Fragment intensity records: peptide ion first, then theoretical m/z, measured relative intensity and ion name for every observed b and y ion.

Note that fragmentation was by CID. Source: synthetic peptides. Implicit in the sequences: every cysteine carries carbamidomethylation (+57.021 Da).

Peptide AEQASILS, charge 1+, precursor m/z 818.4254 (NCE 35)
329.146	4	b3
400.183	6	b4
487.215	6	b5
490.287	1	y5
600.299	66	b6
618.346	4	y6
713.383	100	b7

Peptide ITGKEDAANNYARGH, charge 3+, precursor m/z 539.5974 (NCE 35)
213.098	2	y2
215.139	9	b2
220.622	1	y4^2
302.154	6	y5^2
359.175	10	y6^2
369.199	6	y3
393.703	2	b8^2
400.255	4	b4
416.196	11	y7^2
440.236	51	y4
450.725	8	b9^2
451.715	10	y8^2
487.234	24	y9^2
507.746	37	b10^2
529.298	4	b5
544.747	2	y10^2
589.278	8	b11^2
603.300	25	y5
609.268	13	y11^2
624.796	2	b12^2
644.325	12	b6
673.316	7	y12^2
701.827	100	y13^2
702.847	22	b13^2
715.362	5	b7
717.343	16	y6
731.358	18	b14^2
752.350	57	y14^2
786.399	12	b8
831.386	7	y7
900.442	6	b9
902.423	3	y8
1014.485	5	b10

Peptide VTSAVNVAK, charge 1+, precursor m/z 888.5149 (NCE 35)
317.218	9	y3
359.193	16	b4
431.261	63	y4
458.261	20	b5
530.330	25	y5
572.304	63	b6
601.367	21	y6
671.372	100	b7
688.399	43	y7
742.409	48	b8
789.446	7	y8